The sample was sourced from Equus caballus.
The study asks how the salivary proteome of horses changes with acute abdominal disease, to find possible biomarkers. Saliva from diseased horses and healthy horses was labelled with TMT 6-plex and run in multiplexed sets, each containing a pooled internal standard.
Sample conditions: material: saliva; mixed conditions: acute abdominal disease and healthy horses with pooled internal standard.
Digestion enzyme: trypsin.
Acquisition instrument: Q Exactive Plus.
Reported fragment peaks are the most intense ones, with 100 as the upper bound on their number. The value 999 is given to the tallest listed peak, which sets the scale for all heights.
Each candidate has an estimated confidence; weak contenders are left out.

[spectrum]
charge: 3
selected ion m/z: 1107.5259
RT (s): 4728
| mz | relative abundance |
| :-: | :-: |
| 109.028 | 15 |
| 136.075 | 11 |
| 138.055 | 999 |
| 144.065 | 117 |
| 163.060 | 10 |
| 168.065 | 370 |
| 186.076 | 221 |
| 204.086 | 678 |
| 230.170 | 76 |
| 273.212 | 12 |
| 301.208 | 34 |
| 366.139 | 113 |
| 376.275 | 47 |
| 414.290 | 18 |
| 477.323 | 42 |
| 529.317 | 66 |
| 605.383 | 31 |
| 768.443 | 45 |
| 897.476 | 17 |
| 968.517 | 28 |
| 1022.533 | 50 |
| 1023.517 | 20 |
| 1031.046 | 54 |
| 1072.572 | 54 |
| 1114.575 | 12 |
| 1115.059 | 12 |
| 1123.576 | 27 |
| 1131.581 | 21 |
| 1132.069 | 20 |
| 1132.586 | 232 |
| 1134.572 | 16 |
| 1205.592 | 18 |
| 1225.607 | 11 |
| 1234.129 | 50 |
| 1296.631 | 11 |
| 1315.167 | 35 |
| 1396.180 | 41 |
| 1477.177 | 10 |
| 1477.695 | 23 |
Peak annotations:
136.075  Imm-Y
138.055  oxonium HexNAc fragment
144.065  oxonium HexNAc fragment
168.065  oxonium HexNAc-2H2O
186.076  oxonium HexNAc-H2O
204.086  oxonium HexNAc
230.170  cleaved tag
273.212  a1
301.208  b1
366.139  oxonium HexHexNAc
376.275  y1
414.290  b2
477.323  y2
529.317  b3
605.383  y3
768.443  y4
897.476  y5
968.517  y6
1031.046  Y0^2+
1114.575  y7-17
1131.581  y7
1132.586  Y1^2+
1234.129  Y2^2+
1315.167  Y3^2+
1396.180  Y4^2+
Best match: [TMT6plex]-ALDN[Glycan:HexNAc3Hex4]SSLYAEYQTK[TMT6plex] isolated at M+2, 0.90
Formula: C134[13C]8H226N22[15N]2O65 | Theoretical neutral mass: 3317.5326 Da | Bond coverage: 10 of 13 | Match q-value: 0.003